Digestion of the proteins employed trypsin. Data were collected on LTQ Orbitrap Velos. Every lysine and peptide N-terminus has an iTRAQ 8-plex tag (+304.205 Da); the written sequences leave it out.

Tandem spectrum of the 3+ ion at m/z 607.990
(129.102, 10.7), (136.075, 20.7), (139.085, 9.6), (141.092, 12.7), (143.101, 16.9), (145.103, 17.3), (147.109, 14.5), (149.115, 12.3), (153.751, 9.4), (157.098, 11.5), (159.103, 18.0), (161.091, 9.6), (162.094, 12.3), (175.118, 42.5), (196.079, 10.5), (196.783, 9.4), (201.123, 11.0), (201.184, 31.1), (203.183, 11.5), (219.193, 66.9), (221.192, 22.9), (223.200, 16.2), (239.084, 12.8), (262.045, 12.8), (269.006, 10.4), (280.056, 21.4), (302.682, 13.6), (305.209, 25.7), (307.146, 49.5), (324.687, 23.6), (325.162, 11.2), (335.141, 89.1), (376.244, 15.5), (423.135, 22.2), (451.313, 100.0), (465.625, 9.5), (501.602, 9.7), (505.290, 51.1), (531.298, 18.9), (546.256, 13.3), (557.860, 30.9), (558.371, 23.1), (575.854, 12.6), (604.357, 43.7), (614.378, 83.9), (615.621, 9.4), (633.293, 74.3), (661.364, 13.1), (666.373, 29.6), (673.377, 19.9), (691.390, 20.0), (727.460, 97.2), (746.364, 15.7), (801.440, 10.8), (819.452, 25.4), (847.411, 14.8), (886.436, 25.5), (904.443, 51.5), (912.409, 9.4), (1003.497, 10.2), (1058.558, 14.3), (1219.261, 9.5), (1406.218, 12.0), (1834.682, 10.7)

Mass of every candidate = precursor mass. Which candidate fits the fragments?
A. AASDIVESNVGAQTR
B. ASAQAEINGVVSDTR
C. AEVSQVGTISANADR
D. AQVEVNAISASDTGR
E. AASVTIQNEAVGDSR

The answer is C. Matched b and y ions: 2 for A, 3 for B, 11 for C, 2 for D and 2 for E.

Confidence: 0.99
Fragment annotation:
633.293  y6
904.443  y9
505.290  b2
604.357  b3
175.118  y1
305.209  intact tag
886.436  y9-H2O
819.452  b5
691.390  b4
673.377  b4-H2O
746.364  y7
376.244  b1
847.411  y8
1058.558  b8-H2O
546.256  y5
801.440  b5-H2O
1003.497  y10